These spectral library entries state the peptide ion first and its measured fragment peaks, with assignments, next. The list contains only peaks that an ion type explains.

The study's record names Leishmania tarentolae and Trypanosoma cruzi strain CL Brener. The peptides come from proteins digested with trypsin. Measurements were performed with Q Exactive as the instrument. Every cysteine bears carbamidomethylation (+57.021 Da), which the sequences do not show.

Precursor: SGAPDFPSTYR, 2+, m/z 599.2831
[136.076,25] "immonium Y", [145.061,36] "b2", [216.099,9] "b3", [360.156,12] "PDF internal", [491.734,36] "y8^2", [526.261,11] "y4", [623.316,100] "y5", [770.383,81] "y6", [885.403,42] "y7", [982.456,40] "y8"
Assignment confidence: 0.99

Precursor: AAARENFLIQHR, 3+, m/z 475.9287
[110.072,13] "immonium H", [115.087,20] "a2", [120.081,51] "immonium F", [143.082,9] "b2", [175.119,26] "y1", [295.150,8] "y2-NH3", [312.178,21] "y2", [380.691,4] "b7^2", [422.225,4] "y3-H2O", [423.207,4] "y3-NH3",
[440.237,63] "y3", [536.294,10] "y4-NH3", [553.320,100] "y4", [613.308,36] "b6", [642.353,23] "y10^2", [666.406,24] "y5", [669.361,5] "y11-NH3^2", [677.870,19] "y11^2", [678.374,20] "y11^2 M+1", [732.379,33] "a7",
[760.374,67] "b7", [845.458,10] "a8", [873.455,24] "b8"
Assignment confidence: 0.99

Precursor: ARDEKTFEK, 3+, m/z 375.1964
[84.045,7] "immonium E-H2O", [84.081,74] "immonium K-NH3", [120.081,21] "immonium F", [129.102,100] "y1-H2O", [130.086,25] "y1-NH3", [147.113,27] "y1", [211.120,7] "b2-NH3", [276.156,11] "y2", [343.172,67] "b3", [382.204,11] "y6-H2O^2",
[423.227,23] "y3", [472.215,12] "b4", [524.273,37] "y4", [600.312,11] "b5"
Assignment confidence: 0.99

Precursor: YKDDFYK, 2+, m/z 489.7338
[84.081,29] "immonium K-NH3", [120.081,12] "immonium F", [129.102,100] "y1-H2O", [130.086,13] "y1-NH3", [136.075,84] "immonium Y", [147.113,23] "y1", [275.139,5] "b2-NH3", [292.164,8] "b2", [310.175,15] "y2", [378.127,11] "DDF internal",
[399.685,9] "y6-NH3^2", [407.193,4] "b3", [408.199,15] "y6^2", [457.243,11] "y3", [572.270,7] "y4", [669.285,4] "b5", [670.275,2] "y5-NH3", [687.298,36] "y5", [815.391,16] "y6"
Assignment confidence: 0.99

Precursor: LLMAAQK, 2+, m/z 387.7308
[84.045,2] "immonium Q-NH3", [84.082,5] "immonium K-NH3", [86.097,100] "immonium L/I", [101.072,3] "immonium Q", [104.054,5] "immonium M", [129.103,7] "y1-H2O", [147.113,3] "y1", [199.181,45] "a2", [227.176,16] "b2", [257.162,3] "y2-H2O",
[258.145,7] "y2-NH3", [274.123,3] "MAA internal", [275.172,6] "y2", [346.209,8] "y3", [417.247,11] "y4", [548.288,24] "y5"
Assignment confidence: 0.98

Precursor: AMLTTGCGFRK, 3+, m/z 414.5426
[86.097,52] "immonium L/I", [104.053,16] "immonium M", [129.102,4] "y1-H2O", [130.087,11] "y1-NH3", [133.043,6] "immonium C(cam)", [147.113,5] "y1", [159.076,5] "TG internal", [175.090,100] "a2", [175.108,13] "TT-CO internal", [185.092,5] "TT-H2O internal",
[187.144,29] "LT-CO internal", [197.129,10] "LT-H2O internal", [203.085,34] "b2", [203.103,11] "TT internal", [215.139,17] "LT internal", [217.137,22] "ML-CO internal", [245.133,5] "ML internal", [334.172,10] "y5^2", [362.681,18] "y6^2", [404.200,10] "y7-H2O^2",
[454.725,6] "y8-H2O^2", [463.730,46] "y8^2", [507.305,25] "y4", [511.263,8] "y9-H2O^2", [520.272,29] "y9^2", [585.793,3] "y10^2", [667.335,18] "y5", [724.357,65] "y6", [808.372,4] "y7-NH3", [825.404,62] "y7",
[926.451,28] "y8"
Assignment confidence: 0.99